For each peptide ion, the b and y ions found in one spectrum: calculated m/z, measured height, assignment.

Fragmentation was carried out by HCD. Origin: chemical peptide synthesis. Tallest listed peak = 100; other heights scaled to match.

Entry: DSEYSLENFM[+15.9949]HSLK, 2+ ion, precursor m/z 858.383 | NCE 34
• 147.11	44 y1+
• 203.07	43 b2+
• 260.20	23 y2+
• 332.11	100 b3+
• 347.23	38 y3+
• 484.29	46 y4+
• 495.17	18 b4+
• 511.24	5 y8++
• 567.78	10 y9++
• 582.20	17 b5+
• 611.30	20 y10++
• 631.32	19 y5+
• 692.83	24 y11++
• 757.35	5 y12++
• 778.39	22 y6+
• 892.43	46 y7+
• 1021.48	51 y8+
• 1134.56	29 y9+
• 1221.59	40 y10+
• 1384.66	11 y11+

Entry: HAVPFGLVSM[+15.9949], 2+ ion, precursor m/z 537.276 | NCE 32
• 166.05	78 y1+
• 209.10	22 b2+
• 253.09	100 y2+
• 305.16	2 b6++
• 308.17	33 b3+
• 352.15	9 y3+
• 361.70	1 b7++
• 405.22	1 b4+
• 454.75	1 b9++
• 552.29	4 b5+
• 609.31	22 b6+
• 722.40	52 b7+
• 766.38	2 y7+
• 821.47	18 b8+

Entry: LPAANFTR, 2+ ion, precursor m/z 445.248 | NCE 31
• 175.12	7 y1+
• 211.14	9 b2+
• 276.17	2 y2+
• 282.18	3 b3+
• 304.66	1 y5++
• 353.22	1 b4+
• 388.71	100 y7++
• 423.24	7 y3+
• 467.26	1 b5+
• 537.28	17 y4+
• 608.32	58 y5+
• 679.35	97 y6+
• 776.40	35 y7+

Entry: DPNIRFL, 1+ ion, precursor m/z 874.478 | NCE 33
• 132.10	1 y1+
• 213.09	1 b2+
• 279.17	1 y2+
• 327.13	3 b3+
• 435.27	1 y3+
• 440.21	1 b4+
• 548.36	1 y4+
• 596.32	2 b5+
• 662.40	1 y5+
• 743.38	1 b6+
• 759.45	100 y6+

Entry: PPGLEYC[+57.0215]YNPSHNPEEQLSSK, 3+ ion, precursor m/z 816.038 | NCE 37
• 147.11	59 y1+
• 195.11	13 b2+
• 234.14	84 y2+
• 252.13	22 b3+
• 321.18	98 y3+
• 365.22	44 b4+
• 434.26	50 y4+
• 459.23	3 y8++
• 494.26	67 b5+
• 562.32	18 y5+
• 584.78	9 y10++
• 628.30	3 y11++
• 657.32	47 b6+
• 676.83	10 y12++
• 691.36	26 y6+
• 708.31	9 b12++
• 765.33	33 b13++
• 813.85	3 b14++
• 817.35	53 b7+
• 820.40	14 y7+
• 878.38	7 b15++
• 895.39	4 y15++
• 917.46	100 y8+
• 942.90	8 b16++
• 980.42	34 b8+
• 1006.93	3 b17++
• 1031.50	26 y9+
• 1094.46	48 b9+
• 1168.56	10 y10+
• 1255.59	6 y11+
• 1278.55	16 b11+
• 1352.64	14 y12+
• 1415.60	8 b12+
• 1466.69	3 y13+
• 1529.65	8 b13+